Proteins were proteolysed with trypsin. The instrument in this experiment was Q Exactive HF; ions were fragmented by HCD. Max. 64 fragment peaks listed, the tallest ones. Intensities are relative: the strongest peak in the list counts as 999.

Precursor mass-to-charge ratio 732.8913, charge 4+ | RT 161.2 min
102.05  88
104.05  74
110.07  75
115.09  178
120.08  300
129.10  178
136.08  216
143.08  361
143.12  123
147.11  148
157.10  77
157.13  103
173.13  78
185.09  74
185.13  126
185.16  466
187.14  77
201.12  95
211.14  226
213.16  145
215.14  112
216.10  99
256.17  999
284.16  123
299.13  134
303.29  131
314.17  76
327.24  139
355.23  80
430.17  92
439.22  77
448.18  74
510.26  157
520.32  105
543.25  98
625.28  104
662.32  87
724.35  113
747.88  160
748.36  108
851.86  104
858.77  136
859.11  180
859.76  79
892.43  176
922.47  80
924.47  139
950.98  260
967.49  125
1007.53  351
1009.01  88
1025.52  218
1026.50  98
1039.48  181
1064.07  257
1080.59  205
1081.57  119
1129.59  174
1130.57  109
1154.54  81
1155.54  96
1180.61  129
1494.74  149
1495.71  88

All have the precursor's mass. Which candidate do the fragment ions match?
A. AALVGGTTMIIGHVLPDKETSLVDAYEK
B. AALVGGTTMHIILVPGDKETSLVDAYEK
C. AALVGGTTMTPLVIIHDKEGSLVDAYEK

A fits best.

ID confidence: firm
Peak labels:
y1	147.11
y3	439.22
y4	510.26
y5	625.28
y6	724.35
y8	924.47
y9	1025.52
y10	1154.54
y13	1494.74
y13^2+	747.88
y16^2+	922.47
y17^2+	950.98
y18^2+	1007.53
y19^2+	1064.07
y20^2+	1129.59
y24^3+	858.77
b2	143.08
b3	256.17
b4	355.23
y1-H2O	129.10
a2	115.09
a4	327.24
int VG	157.10
int AL-CO	157.13
int SL-CO	173.13
int AL	185.13
int LV-CO	185.16
int SL	201.12
int LP	211.14
int LV	213.16
int GGT	216.10
immonium E	102.05
immonium M	104.05
immonium H	110.07
immonium Y	136.08
y10 M+1	1155.54